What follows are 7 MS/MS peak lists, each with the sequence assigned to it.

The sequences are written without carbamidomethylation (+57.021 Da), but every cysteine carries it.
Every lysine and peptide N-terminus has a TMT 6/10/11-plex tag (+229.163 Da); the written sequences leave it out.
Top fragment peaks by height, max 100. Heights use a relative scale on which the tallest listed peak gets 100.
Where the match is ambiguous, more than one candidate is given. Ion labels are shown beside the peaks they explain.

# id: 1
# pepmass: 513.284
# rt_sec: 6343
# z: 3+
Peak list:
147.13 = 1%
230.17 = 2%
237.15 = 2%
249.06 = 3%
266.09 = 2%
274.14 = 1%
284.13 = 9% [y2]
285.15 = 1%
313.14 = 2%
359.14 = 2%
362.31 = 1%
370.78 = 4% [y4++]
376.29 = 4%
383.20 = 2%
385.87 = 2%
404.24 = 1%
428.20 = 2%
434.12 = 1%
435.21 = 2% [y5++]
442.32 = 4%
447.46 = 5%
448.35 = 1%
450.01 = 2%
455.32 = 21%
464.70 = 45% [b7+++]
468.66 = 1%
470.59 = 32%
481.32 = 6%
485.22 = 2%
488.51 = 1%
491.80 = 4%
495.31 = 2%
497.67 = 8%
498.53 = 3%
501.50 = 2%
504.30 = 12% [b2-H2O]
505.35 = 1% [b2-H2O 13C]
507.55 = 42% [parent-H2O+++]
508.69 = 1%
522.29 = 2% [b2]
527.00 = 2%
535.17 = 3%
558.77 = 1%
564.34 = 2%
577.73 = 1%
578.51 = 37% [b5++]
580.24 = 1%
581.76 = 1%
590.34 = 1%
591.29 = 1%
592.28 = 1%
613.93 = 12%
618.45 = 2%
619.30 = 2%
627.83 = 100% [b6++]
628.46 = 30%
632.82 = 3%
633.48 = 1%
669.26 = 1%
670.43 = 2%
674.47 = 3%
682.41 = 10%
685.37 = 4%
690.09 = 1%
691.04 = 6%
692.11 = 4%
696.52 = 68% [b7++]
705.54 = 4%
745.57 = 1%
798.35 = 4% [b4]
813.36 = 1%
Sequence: EYFEKVHQ (almost certain, 99%)
Explained intensity: 59%; Cleavages seen: 6 of 7; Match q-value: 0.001

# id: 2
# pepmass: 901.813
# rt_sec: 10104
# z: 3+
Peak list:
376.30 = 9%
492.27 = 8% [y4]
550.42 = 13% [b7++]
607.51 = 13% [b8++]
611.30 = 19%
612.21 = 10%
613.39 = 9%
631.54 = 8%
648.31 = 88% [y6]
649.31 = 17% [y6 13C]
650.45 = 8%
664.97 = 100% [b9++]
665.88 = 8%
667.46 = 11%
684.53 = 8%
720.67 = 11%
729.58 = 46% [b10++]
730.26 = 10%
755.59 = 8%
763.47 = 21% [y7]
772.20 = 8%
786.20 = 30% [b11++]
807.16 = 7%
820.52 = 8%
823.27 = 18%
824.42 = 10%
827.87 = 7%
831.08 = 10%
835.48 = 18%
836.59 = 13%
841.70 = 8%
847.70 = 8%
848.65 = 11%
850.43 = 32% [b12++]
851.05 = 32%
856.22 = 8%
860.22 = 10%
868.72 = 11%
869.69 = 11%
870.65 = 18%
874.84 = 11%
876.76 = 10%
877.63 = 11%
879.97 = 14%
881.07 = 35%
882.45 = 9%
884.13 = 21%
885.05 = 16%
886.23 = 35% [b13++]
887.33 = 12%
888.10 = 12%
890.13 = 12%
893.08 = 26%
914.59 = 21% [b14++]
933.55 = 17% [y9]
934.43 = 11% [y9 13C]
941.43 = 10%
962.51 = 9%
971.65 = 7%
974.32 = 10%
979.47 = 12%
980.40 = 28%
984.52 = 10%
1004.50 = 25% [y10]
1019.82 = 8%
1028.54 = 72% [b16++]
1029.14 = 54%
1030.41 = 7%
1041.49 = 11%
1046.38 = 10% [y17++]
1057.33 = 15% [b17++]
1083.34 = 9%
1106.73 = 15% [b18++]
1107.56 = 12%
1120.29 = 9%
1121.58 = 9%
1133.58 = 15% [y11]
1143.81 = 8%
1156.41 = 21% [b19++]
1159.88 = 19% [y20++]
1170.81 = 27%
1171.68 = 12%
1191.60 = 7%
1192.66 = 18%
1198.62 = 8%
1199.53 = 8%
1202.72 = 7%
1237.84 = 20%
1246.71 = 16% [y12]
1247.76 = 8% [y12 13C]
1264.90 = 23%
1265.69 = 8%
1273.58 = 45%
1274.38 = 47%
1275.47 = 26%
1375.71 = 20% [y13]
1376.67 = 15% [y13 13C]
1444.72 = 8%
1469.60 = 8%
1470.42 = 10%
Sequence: GVGAVKENDEIEAGIDGVVSMR (almost certain, 99%)
Explained intensity: 41%; Cleavages seen: 15 of 21; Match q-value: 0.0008

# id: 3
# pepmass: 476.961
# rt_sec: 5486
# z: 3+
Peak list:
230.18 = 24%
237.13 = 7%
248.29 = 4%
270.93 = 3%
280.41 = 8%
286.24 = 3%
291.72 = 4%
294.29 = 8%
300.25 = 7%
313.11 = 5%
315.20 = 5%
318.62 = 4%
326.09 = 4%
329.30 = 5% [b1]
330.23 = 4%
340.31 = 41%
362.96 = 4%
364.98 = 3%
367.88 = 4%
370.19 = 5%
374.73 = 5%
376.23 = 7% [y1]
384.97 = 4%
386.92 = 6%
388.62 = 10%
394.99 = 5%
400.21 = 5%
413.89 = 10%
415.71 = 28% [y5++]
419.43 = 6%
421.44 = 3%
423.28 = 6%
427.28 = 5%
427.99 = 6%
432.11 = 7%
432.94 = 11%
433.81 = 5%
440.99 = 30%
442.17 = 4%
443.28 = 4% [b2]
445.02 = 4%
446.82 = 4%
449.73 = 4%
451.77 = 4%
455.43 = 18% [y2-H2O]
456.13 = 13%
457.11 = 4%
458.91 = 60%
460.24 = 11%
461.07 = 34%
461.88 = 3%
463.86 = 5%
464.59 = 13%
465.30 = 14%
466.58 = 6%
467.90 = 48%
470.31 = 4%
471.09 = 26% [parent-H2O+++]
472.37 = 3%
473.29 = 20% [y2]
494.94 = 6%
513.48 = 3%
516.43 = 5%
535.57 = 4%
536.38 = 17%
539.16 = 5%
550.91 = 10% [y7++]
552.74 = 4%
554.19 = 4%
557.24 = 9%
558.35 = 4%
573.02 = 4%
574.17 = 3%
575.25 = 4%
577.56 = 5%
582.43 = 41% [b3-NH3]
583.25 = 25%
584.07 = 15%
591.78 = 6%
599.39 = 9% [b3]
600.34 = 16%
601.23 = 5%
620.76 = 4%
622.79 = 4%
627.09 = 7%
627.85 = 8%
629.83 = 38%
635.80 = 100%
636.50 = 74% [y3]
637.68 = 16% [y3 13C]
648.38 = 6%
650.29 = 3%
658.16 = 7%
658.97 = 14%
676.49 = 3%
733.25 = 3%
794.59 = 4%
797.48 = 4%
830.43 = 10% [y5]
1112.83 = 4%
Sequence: VNRPPYPK (almost certain, 98%)
Explained intensity: 24%; Cleavages seen: 6 of 7; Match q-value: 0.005

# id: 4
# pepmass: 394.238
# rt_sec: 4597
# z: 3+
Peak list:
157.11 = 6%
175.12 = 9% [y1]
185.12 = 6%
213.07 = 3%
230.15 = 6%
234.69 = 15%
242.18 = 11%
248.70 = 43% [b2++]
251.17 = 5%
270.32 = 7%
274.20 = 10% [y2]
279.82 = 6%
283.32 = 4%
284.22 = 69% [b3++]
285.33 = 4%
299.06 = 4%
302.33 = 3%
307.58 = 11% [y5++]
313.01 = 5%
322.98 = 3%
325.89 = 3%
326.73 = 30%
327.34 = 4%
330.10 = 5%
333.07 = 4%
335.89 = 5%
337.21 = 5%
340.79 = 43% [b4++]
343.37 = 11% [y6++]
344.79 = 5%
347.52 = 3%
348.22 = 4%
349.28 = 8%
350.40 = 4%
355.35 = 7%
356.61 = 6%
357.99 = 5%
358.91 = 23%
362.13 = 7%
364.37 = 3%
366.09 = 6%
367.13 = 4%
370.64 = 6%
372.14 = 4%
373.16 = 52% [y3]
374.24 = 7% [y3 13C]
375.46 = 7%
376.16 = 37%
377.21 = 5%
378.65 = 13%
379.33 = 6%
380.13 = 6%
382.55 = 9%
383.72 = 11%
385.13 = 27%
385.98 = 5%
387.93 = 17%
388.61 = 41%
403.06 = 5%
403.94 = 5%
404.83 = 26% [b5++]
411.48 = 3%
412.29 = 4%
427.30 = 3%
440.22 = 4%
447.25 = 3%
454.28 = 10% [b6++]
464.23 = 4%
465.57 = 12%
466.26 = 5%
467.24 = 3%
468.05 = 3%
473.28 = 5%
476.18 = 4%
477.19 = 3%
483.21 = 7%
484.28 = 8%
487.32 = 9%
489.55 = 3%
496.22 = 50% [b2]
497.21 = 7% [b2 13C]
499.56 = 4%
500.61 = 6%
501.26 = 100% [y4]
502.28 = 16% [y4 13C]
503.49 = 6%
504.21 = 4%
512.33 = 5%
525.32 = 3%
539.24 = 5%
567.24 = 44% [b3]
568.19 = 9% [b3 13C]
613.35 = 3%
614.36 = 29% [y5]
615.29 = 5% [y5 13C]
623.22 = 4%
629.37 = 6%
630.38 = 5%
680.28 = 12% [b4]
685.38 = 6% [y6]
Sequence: EHALQVVR (almost certain, 99%)
Explained intensity: 50%; Cleavages seen: 6 of 7; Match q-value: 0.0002

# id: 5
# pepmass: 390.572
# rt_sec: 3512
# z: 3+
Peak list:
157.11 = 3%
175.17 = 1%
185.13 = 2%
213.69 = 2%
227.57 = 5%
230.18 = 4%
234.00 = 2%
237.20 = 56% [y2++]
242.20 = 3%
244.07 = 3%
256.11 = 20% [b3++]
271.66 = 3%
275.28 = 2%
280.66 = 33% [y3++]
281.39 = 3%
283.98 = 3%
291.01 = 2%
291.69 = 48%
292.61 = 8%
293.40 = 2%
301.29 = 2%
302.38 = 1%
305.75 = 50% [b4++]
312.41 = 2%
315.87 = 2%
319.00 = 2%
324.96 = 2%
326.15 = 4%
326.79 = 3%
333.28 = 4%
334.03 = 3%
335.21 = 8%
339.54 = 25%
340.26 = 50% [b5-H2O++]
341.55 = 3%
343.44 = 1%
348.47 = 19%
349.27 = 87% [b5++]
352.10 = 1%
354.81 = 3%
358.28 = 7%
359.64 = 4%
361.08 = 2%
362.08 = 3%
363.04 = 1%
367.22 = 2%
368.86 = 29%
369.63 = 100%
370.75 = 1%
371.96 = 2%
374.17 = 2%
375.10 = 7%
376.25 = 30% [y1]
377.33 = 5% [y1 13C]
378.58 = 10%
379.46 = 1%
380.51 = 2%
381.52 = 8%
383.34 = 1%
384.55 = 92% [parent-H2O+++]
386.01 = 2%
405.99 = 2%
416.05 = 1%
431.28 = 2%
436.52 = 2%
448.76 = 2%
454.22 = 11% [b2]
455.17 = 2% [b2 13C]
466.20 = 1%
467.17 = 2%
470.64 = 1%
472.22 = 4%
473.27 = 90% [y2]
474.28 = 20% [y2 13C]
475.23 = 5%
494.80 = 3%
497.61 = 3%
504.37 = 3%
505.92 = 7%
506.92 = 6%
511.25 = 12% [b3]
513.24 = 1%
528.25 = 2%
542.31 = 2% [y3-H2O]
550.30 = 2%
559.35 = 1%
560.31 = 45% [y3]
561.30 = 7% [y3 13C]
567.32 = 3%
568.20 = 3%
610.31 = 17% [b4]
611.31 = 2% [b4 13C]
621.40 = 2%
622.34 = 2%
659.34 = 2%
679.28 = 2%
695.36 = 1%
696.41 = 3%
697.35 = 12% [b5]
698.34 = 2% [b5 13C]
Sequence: SHGVSPK (almost certain, 98%)
Explained intensity: 60%; Cleavages seen: 5 of 6; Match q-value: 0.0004

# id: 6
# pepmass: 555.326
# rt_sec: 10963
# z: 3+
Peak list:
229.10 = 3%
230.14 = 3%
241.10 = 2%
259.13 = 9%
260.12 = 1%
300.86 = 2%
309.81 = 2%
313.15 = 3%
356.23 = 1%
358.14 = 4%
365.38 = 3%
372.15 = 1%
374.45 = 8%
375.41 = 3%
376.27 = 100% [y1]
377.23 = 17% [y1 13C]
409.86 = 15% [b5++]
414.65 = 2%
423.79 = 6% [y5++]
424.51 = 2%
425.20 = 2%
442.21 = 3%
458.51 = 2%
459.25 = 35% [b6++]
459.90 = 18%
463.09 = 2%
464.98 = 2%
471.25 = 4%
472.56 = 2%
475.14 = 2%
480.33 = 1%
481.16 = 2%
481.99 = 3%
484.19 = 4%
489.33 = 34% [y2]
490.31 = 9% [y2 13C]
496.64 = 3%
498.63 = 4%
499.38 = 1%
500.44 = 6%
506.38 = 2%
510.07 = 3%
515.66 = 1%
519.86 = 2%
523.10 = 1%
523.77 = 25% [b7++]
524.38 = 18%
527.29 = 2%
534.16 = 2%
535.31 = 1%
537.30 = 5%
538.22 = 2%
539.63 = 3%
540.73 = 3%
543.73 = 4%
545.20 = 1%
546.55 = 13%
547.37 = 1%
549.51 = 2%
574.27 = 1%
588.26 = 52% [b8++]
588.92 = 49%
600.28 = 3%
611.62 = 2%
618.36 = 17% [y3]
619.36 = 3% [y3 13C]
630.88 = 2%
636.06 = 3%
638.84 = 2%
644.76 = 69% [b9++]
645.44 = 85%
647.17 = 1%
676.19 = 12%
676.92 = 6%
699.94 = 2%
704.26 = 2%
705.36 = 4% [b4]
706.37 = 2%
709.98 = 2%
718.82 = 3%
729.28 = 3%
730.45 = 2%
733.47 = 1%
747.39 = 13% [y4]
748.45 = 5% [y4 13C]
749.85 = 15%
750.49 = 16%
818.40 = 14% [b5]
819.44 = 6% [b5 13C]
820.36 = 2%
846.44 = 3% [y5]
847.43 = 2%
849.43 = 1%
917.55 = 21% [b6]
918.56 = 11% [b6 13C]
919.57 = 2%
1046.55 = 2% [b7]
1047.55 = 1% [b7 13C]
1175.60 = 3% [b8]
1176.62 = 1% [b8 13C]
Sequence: EAQFLVEELK (almost certain, 99%)
Explained intensity: 54%; Cleavages seen: 6 of 9; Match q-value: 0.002

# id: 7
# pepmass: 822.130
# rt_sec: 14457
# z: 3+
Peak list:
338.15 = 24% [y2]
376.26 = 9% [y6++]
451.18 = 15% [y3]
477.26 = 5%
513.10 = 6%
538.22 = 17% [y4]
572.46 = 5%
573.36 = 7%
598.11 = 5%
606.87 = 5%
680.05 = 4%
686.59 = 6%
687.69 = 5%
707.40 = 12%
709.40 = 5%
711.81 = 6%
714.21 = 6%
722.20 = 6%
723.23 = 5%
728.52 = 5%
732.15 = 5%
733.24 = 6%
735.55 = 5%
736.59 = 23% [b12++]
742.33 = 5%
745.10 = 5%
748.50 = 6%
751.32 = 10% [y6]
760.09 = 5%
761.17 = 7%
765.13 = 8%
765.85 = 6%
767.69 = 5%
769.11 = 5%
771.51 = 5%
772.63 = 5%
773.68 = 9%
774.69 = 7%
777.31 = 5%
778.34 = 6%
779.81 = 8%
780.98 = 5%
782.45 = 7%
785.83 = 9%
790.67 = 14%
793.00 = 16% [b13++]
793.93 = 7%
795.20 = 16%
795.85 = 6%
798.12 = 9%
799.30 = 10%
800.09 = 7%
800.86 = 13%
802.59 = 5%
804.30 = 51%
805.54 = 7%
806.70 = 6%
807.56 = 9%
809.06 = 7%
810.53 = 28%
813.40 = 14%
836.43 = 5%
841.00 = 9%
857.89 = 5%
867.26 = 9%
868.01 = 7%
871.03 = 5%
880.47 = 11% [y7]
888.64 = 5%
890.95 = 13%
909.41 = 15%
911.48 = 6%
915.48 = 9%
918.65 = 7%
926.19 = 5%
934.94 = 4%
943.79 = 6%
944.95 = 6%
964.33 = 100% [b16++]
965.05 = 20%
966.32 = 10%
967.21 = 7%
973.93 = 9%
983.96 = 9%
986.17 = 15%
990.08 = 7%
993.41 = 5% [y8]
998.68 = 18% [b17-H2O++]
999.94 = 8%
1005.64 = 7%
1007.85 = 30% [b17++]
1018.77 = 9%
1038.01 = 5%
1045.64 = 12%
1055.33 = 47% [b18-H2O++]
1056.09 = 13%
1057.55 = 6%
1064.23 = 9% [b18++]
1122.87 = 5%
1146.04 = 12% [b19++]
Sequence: GIILTDSLTSQLIENVSIYR (highly likely, 90%)
Explained intensity: 33%; Cleavages seen: 7 of 19; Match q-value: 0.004

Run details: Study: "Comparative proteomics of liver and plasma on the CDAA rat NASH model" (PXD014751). The sample under study is from Rattus norvegicus. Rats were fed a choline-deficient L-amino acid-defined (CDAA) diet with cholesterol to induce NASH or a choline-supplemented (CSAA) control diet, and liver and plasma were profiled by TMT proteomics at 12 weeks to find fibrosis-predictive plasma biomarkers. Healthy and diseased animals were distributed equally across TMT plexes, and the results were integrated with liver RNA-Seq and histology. The sample: strain: Han Wistar (RjHan:WI); time: 12 weeks on diet; diet: CDAA and CSAA animals mixed in one TMT plex. The peptides result from digestion with trypsin. Which instrument and fragmentation? Orbitrap Fusion Lumos and CID. MS2 resolution: low (0.5 m/z tolerance).